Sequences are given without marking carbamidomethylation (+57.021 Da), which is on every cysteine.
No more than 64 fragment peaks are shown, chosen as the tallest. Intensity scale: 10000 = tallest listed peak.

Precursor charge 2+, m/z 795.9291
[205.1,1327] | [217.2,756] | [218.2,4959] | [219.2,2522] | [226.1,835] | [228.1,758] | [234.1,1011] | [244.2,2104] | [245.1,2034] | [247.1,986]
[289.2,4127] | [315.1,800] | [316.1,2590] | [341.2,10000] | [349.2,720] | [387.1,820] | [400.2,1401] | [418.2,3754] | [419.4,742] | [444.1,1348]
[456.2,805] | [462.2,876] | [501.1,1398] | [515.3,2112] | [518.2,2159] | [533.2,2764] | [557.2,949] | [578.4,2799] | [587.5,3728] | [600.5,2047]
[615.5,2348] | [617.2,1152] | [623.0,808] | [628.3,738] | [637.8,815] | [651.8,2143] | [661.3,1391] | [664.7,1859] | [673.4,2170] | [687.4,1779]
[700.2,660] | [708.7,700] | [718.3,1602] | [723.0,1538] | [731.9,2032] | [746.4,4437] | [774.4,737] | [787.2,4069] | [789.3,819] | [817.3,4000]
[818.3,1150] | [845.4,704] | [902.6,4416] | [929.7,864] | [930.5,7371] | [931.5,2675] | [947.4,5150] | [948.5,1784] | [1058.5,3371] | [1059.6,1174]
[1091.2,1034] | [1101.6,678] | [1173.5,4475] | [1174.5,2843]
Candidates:
1. VFDRVEALKDEAAK (prob. 99%)
PTMs: none
Formula: C70H115N19O23
Mass error: +1.5 ppm
Intensity explained: 55%
Bond coverage: 12 of 13
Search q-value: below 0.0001
Neutral mass: 1589.844 Da
Order not shown by the fragments: V1-F2
Peak annotations: 930.5 (b8); 218.2 (y2); 1173.5 (b10); 746.4 (b6); 289.2 (y3); 787.2 (p-H2O^2+); 817.3 (b7); 418.2 (y4); 587.5 (b10^2+); 1058.5 (b9); 1174.5 (b10 13C); 533.2 (y5); 931.5 (b8 13C); 615.5 (y11^2+); 518.2 (b4); 515.3 (y5-H2O); 600.5 (b5-NH3); 718.3 (a6); 723.0 (b13^2+); 400.2 (y4-H2O or b7-H2O^2+); 501.1 (b4-NH3); 661.3 (y6); 1059.6 (b9 13C); 617.2 (b5); 818.3 (b7 13C); 247.1 (b2); 419.4 (y4 13C); 774.4 (y7); 845.4 (y8)

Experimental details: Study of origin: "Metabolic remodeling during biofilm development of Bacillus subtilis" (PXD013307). The sample derives from Bacillus subtilis subsp. subtilis NCIB 3610 = ATCC 6051 = DSM 10. The sample: strain: NCIB 3610; material: pellicle biofilm cells; time: 28 h. Proteins were subjected to digestion with trypsin. The fragmentation method was HCD. MS2 resolution: low (0.5 m/z tolerance).